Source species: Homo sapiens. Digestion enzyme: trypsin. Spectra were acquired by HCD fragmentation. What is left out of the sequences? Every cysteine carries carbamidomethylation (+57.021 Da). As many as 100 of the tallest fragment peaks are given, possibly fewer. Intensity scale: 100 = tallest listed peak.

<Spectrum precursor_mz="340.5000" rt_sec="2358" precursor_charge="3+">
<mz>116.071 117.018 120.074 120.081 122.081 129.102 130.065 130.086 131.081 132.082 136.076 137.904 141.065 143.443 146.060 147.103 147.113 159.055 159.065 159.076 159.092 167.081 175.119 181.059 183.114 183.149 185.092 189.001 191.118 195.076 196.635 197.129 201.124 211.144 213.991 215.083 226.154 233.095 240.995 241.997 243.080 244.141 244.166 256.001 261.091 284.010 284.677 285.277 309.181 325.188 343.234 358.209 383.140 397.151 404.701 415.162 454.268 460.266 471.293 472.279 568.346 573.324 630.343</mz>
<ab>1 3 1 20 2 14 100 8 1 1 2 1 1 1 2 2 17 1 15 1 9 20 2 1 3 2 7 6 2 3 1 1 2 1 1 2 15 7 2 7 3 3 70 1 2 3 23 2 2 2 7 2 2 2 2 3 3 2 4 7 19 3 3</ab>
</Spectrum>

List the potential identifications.
* EMWTEVPK (prob. 0.99)

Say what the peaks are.
147.113  y1
244.166  y2
343.234  y3
472.279  y4
573.324  y5
261.091  b2
129.102  y1-H2O
130.086  y1-NH3
226.154  y2-H2O
454.268  y4-H2O
243.080  b2-H2O
233.095  a2
159.092  Imm-W